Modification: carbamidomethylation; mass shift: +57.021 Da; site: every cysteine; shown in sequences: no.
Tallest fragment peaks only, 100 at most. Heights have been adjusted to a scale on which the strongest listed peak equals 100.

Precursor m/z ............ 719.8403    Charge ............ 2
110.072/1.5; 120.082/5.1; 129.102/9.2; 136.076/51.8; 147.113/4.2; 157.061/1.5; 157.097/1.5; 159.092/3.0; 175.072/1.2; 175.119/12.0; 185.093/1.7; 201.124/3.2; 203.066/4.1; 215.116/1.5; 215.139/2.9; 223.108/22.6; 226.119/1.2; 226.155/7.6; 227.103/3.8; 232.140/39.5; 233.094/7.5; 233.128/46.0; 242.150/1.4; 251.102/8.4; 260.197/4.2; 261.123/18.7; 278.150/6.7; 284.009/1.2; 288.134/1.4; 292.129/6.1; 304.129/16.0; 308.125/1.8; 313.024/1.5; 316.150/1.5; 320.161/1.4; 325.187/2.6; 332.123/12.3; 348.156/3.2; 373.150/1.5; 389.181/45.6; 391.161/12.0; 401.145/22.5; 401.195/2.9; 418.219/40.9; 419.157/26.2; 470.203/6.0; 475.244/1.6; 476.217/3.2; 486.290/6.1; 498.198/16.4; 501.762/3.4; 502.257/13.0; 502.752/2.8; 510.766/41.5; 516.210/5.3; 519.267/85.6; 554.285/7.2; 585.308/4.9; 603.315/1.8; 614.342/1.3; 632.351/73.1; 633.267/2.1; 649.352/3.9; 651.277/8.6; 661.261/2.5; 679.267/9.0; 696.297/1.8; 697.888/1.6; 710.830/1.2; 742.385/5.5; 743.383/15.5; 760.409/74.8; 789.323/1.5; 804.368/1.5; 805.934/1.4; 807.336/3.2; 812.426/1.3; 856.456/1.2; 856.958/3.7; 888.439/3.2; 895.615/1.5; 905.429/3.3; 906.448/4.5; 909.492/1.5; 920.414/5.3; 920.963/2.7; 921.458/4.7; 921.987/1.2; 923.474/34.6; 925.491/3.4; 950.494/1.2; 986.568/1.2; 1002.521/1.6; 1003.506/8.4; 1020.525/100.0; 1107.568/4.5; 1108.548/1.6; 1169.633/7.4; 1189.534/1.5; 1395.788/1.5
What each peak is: 175.119 -> y1 +R, 232.140 -> y2 +G, 418.219 -> y3 +W, 519.267 -> y4 +T, 632.351 -> y5 +L, 760.409 -> y6 +Q, 923.474 -> y7 +Y, 1020.525 -> y8 +P, 510.766 -> y8^2, 554.285 -> y9^2 +S, 332.123 -> b3 +[Gln->pyro-Glu]-QGY, 419.157 -> b4 +S, 516.210 -> b5 +P, 679.267 -> b6 +Y, 807.336 -> b7 +Q, 920.414 -> b8 +L, 215.116 -> y2-NH3, 401.195 -> y3-NH3, 614.342 -> y5-H2O, 743.383 -> y6-NH3, 906.448 -> y7-NH3, 1002.521 -> y8-H2O, 1003.506 -> y8-NH3, 501.762 -> y8-H2O^2, 502.257 -> y8-NH3^2, 401.145 -> b4-H2O, 498.198 -> b5-H2O, 661.261 -> b6-H2O, 789.323 -> b7-H2O, 1189.534 -> b10-H2O, 304.129 -> a3, 391.161 -> a4, 651.277 -> a6, 710.830 -> precursor-H2O^2, 157.097 -> internal SP-CO, 185.093 -> internal SP, 215.139 -> internal LT, 223.108 -> internal YS-CO, 233.094 -> internal YS-H2O, 233.128 -> internal PY-CO, 242.150 -> internal QL, 251.102 -> internal YS, 261.123 -> internal PY, 288.134 -> internal TW, 292.129 -> internal YQ, 308.125 -> internal GYS, 348.156 -> internal YSP, 389.181 -> internal PYQ, 476.217 -> internal SPYQ, 603.315 -> internal PYQLT, 136.076 -> imm Y, 159.092 -> imm W
Peptide call: [Gln->pyro-Glu]-QGYSPYQLTWGR
Assignment confidence: 99%
PTMs: cyclisation to pyroglutamate on the N-terminus; Source protein: NF-kappa-B inhibitor alpha (NFKBIA, P25963); Protein's organism: Homo sapiens; Order not shown by the fragments: Q1-Y3

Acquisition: Sample origin: Homo sapiens. Fragmentation | HCD.